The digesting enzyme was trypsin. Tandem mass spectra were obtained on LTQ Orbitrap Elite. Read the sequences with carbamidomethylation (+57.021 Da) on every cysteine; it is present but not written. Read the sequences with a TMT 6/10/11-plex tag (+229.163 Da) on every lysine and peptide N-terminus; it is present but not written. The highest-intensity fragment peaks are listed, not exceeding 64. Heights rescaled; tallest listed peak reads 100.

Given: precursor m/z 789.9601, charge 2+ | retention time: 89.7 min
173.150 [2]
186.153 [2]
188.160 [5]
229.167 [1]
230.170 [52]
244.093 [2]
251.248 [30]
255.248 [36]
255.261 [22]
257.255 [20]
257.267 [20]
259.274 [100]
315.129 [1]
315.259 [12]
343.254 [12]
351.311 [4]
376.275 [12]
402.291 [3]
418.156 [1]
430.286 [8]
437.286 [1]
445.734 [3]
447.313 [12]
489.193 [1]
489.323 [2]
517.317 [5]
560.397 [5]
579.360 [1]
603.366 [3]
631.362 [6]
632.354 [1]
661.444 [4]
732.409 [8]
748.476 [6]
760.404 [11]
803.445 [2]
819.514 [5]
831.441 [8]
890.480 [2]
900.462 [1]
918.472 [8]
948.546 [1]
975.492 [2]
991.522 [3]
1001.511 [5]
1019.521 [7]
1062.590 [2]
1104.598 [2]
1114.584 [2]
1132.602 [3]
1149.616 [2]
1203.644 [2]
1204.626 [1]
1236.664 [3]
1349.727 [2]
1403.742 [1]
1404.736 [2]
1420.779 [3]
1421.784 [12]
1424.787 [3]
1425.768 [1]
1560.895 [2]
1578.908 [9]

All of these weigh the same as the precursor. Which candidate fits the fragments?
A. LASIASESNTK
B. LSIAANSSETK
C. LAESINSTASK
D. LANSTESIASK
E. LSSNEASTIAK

E; LSSNEASTIAK. The b and y ion matches total 4 for A, 6 for B, 4 for C, 4 for D and 18 for E.

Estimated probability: 0.99
Peak labels:
230.170	cleaved tag
315.129	int(NEA)
315.259	a1
343.254	b1
376.275	y1
402.291	a2
418.156	int(SSNE)
430.286	b2
447.313	y2
489.323	a3
517.317	b3
560.397	y3
603.366	a4
631.362	b4
661.444	y4
732.409	a5
748.476	y5
760.404	b5
803.445	a6
819.514	y6
831.441	b6
890.480	a7
900.462	b7-H2O
918.472	b7
991.522	a8
1001.511	b8-H2O
1019.521	b8
1062.590	y8
1114.584	b9-H2O
1132.602	b9
1203.644	b10
1236.664	y10
1578.908	p